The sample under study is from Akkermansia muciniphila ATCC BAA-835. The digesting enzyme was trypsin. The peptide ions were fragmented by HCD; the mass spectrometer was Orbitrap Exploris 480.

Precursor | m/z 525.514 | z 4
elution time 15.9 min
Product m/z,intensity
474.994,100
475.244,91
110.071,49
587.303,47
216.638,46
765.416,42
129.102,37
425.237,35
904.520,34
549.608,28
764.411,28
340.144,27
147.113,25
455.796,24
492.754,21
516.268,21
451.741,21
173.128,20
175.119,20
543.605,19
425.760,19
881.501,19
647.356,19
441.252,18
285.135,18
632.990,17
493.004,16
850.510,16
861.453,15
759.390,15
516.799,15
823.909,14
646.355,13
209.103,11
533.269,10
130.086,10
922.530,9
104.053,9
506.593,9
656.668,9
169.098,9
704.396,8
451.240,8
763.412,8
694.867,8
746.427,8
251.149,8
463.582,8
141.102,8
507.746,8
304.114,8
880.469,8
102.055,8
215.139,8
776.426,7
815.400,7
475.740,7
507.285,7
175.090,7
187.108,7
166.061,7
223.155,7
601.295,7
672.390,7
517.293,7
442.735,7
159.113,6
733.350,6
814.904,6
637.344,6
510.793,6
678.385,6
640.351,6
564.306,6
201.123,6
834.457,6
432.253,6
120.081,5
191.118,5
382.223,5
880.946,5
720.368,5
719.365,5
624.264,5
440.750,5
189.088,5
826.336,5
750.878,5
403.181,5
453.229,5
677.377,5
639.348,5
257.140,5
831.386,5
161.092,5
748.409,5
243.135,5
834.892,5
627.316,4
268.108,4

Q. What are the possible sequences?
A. MAHLEEDENTRVLETRR [0.99]

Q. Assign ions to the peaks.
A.
y15++++	474.994
y15++++ isotope	475.244
imm. H	110.071
y14+++	587.303
y3++	216.638
y10+++	425.237
y13+++	549.608
b3	340.144
y16++++	492.754
y1	175.119
y15+++	632.990
y16++++ isotope	493.004
y12++	759.390
y13++	823.909
imm. M	104.053
y12+++	506.593
y16+++	656.668
y11++	694.867
y11+++	463.582
imm. E	102.055
y13-NH3++	815.400
a2	175.090
y13-H2O++	814.904
y9+++	382.223
b7	826.336
y12-NH3++	750.878
b4	453.229